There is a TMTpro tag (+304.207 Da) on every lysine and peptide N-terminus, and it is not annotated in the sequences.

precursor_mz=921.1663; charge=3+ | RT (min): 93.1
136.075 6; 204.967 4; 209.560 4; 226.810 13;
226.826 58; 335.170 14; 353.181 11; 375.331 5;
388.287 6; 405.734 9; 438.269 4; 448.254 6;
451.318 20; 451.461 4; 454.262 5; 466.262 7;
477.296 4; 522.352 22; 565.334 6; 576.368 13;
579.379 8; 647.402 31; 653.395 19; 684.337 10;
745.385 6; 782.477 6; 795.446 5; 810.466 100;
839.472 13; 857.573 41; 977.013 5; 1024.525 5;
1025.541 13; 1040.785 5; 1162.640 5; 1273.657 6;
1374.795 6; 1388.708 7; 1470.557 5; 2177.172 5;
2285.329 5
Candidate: TAVAYPPASLVNTFGEWMAK - 99%
Theoretical neutral mass: 2760.4806 Da; Mass error: -1.3 ppm; Intensity explained: 54%; Bond coverage: 12 of 19; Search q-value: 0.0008; Neutral mass: 2760.477 Da; Order taken from the database: T1-A2, P6-S9, L10-V11, T13-F14, G15-E16
Peak annotations: y1 451.318, y2 522.352, y3 653.395, y4 839.472, y6 1025.541, y8 1273.657, b2 477.296, b3 576.368, b4 647.402, b5 810.466, b9 1162.640, b11 1374.795, PPAS internal 353.181, PPASL internal 466.262, PPASLV internal 565.334, immonium Y 136.075

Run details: Protein digestion was performed with trypsin. What were the spectra measured on? Orbitrap Fusion Lumos.